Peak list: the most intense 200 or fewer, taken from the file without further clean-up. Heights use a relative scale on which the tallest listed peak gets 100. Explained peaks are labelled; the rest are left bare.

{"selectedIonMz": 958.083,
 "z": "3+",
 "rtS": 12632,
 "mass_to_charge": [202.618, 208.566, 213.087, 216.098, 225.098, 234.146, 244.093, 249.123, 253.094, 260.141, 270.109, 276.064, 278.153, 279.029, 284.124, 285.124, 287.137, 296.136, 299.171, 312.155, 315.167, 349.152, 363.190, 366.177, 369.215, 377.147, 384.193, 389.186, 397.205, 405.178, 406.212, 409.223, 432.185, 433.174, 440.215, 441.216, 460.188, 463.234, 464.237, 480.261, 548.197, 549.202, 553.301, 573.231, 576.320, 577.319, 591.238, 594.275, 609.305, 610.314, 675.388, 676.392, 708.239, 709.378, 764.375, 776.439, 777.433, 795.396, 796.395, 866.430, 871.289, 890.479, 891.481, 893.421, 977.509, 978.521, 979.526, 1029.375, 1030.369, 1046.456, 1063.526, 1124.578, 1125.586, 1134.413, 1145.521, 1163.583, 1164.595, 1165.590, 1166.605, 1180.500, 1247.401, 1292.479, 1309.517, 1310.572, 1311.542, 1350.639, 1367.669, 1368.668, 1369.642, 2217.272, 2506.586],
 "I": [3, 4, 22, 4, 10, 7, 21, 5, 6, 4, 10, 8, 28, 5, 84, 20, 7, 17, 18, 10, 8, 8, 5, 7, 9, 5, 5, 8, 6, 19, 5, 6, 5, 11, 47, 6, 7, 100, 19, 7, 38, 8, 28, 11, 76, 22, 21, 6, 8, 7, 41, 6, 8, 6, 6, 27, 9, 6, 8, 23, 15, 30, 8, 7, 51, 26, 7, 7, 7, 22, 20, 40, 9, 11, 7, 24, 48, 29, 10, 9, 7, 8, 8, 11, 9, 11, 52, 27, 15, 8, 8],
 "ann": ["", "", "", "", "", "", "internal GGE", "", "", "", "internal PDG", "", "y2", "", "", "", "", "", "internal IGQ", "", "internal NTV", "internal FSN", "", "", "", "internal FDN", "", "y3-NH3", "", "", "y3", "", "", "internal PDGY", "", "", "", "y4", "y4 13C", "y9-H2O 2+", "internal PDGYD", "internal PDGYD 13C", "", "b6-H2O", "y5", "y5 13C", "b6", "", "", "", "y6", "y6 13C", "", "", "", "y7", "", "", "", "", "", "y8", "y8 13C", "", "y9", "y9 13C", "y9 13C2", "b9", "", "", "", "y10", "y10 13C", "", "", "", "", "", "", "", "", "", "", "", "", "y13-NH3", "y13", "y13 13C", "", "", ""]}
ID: ASPDGYDC(cam)YFDNVGGEFSNTVIGQMK with an M+1 precursor 90%
Modified residues: carbamidomethylation on C8
Share of listed intensity explained: 51%
Bond coverage: 12 of 25
Protein match: Prostaglandin reductase 1 (PTGR1, Q14914)
Taxon: Homo sapiens
Residues whose order the peaks leave open: A1-Y6, D7-Y9, F10-V13, G14-E16, M25-K26

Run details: Sample organism: Homo sapiens. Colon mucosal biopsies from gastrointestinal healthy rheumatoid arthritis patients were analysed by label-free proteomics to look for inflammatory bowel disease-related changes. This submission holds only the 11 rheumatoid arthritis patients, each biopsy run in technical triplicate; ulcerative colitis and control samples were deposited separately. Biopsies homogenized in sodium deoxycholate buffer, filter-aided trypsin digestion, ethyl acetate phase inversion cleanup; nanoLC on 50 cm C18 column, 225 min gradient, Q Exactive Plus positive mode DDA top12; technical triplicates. The sample: material: colon mucosa biopsy; clinical group: rheumatoid arthritis, gastrointestinal healthy; method: label-free LC-MS/MS, Q Exactive Plus, positive DDA. Cleaved with trypsin. Fragmentation mode: HCD.